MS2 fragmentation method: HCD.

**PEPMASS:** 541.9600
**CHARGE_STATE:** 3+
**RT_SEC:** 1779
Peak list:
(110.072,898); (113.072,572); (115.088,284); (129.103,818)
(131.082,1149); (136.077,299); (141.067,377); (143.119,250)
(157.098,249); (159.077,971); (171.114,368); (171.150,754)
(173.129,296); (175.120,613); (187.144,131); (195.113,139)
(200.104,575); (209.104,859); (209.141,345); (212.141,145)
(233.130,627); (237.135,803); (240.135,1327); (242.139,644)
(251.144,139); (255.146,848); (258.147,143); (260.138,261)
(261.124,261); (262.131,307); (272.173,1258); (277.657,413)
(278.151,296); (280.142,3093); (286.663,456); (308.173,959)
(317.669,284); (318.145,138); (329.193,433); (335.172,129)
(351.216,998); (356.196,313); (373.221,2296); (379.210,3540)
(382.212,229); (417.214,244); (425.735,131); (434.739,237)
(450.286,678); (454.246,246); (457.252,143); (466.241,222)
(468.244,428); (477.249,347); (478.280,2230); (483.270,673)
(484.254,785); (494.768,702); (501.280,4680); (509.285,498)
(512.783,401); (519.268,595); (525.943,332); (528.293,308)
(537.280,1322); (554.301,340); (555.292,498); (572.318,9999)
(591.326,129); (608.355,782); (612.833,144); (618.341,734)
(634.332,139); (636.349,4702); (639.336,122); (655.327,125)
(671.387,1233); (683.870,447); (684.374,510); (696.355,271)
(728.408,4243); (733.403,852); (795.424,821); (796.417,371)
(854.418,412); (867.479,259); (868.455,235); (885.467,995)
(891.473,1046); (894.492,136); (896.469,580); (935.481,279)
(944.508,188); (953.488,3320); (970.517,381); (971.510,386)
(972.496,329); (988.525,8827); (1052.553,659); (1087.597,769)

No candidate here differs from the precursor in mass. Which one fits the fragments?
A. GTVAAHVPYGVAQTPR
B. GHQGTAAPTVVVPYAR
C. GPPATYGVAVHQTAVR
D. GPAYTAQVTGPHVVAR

A, namely GTVAAHVPYGVAQTPR.

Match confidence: 99%
Peak assignments:
imm. H	110.07
int GV-CO	129.10
a2	131.08
imm. Y	136.08
b2-H2O	141.07
int VA-CO	143.12
int GV	157.10
b2	159.08
int VA	171.11
y1	175.12
int AQ	200.10
int AH	209.10
int HV-CO	209.14
int PY-CO	233.13
int HV	237.14
b3-H2O	240.14
y4-H2O 2+	242.14
y4 2+	251.14
y2-NH3	255.15
b3	258.15
b6-H2O 2+	260.14
int PY	261.12
y2	272.17
y5-H2O 2+	277.66
y5-NH3 2+	278.15
int AAH	280.14
y5 2+	286.66
int AHV	308.17
int PYG	318.15
y3-NH3	356.20
y3	373.22
int VAAH	379.21
b5-H2O	382.21
int VPYG	417.21
b10-H2O 2+	468.24
b10 2+	477.25
y4-H2O	483.27
y4-NH3	484.25
y9 2+	494.77
y4	501.28
a6	509.29
b6-H2O	519.27
b6	537.28
y5-NH3	555.29
y5	572.32
a7	608.36
y11 2+	612.83
b7-H2O	618.34
b7	636.35
y6	671.39
y13 2+	683.87
y13 2+ isotope	684.37
y7	728.41
b8	733.40
y8	891.47
b9	896.47
b10-H2O	935.48
b10	953.49
y9-H2O	970.52
y9	988.53
b11	1052.55
y10	1087.60